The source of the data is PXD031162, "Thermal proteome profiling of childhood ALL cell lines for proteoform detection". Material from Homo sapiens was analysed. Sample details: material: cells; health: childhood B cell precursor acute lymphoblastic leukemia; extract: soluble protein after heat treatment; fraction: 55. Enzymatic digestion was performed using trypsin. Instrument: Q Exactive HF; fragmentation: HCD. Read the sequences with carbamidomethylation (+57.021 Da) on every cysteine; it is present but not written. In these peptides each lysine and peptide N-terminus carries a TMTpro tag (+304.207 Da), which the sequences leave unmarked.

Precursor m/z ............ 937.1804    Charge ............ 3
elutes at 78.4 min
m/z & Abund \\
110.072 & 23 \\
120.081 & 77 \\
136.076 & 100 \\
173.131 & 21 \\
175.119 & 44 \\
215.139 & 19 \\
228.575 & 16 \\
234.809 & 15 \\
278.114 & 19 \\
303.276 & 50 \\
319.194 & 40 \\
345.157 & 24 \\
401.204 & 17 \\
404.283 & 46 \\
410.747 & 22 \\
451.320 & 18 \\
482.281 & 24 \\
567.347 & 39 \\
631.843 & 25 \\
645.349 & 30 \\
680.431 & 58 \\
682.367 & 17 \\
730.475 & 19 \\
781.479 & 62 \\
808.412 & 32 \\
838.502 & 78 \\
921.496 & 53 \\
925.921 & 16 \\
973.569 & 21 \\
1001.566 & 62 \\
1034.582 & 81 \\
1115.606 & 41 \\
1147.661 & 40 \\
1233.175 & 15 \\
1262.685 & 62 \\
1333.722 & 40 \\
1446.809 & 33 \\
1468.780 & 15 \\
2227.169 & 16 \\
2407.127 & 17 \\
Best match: VYLTGYNFTLADILLYYGLHR (confident)
Mods: only the fixed ones
Molecular formula: C129[13C]7H202N28[15N]2O34
Theoretical neutral mass: 2808.5175 Da
Matched intensity: 78%
Backbone bonds with an ion: 18 of 20
Source protein: Eukaryotic translation elongation factor 1 epsilon-1 (EEF1E1, O43324)
Protein positions: 106-126
Organism: Homo sapiens
Residues whose order the peaks leave open: G18-H20
Fragment ions:
110.072 → immonium H
120.081 → immonium F
136.076 → immonium Y
175.119 → y1
215.139 → int. LT
278.114 → int. YN
401.204 → int. TLAD
404.283 → b1
482.281 → y4
567.347 → b2
631.843 → y10^2+
645.349 → y5
680.431 → b3
781.479 → b4
808.412 → y6
838.502 → b5
921.496 → y7
973.569 → a6
1001.566 → b6
1034.582 → y8
1115.606 → b7
1147.661 → y9
1262.685 → b8
1333.722 → y11
1446.809 → y12